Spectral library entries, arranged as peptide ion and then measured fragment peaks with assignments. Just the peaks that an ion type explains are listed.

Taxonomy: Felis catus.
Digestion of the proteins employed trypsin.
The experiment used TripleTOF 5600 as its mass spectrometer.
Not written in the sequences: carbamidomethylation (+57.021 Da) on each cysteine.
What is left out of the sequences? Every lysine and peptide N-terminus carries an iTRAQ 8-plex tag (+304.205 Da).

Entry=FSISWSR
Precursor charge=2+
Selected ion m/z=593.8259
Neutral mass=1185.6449
158.094 : 4 (y1-NH3),
159.093 : 10 (Imm-W),
175.120 : 13 (y1),
245.126 : 6 (y2-NH3),
262.153 : 4 (y2),
305.214 : 3 (whole tag),
424.282 : 5 (a1),
431.202 : 4 (y3-NH3),
448.230 : 3 (y3),
452.277 : 11 (b1),
521.307 : 3 (b2-H2O),
535.265 : 7 (y4),
539.314 : 5 (b2),
648.350 : 4 (y5),
721.419 : 4 (b4-H2O),
735.376 : 24 (y6),
739.431 : 5 (b4),
1186.651 : 100 (parent)
END
Reliability: 90%
Competing matches: FSLSWSR - 5%

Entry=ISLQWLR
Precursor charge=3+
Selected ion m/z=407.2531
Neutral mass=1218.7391
101.071 : 12 (Imm-Q),
158.092 : 25 (y1-NH3),
159.092 : 38 (Imm-W),
173.129 : 63 (SL-CO internal),
175.120 : 94 (y1),
201.124 : 16 (SL internal),
271.177 : 25 (y2-NH3),
288.203 : 33 (y2),
390.298 : 18 (a1),
418.292 : 100 (b1),
474.284 : 76 (y3),
487.313 : 100 (b2-H2O),
505.322 : 42 (b2),
585.311 : 35 (y4-NH3),
602.338 : 58 (y4),
802.459 : 37 (y6)
END
Reliability: 99%